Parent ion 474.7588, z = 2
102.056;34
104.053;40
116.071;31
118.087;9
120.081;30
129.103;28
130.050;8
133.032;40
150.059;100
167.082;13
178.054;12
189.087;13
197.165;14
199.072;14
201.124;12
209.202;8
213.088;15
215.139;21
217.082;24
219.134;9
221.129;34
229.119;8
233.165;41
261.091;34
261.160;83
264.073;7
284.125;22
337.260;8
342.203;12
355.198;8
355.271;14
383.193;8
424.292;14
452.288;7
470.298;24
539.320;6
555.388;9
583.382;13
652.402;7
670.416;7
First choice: KLLDISEM (prob. 99%)
Monoisotopic mass: 947.4998 Da
Intensity explained: 37%
Bonds covered: 5 of 7
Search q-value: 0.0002
Residues the ladder does not order: K1-L3
Marked peaks: y1+ = 150.059 | b3+ = 355.271 | b4+ = 470.298 | b5+ = 583.382 | b6+ = 670.416 | y2-H2O+ = 261.091 | b3-H2O+ = 337.260 | b4-H2O+ = 452.288 | b6-H2O+ = 652.402 | a5+ = 555.388 | int(LLD) = 342.203 | immonium E = 102.056 | immonium M = 104.053

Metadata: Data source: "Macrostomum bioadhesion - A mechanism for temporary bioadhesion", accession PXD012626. Sample origin: Macrostomum lignano. The sample: strain: DV1; material: tail tissue; extract: deglycosylated. Digest: Lys-N. Instrument used: Q Exactive. Fragmentation used: HCD.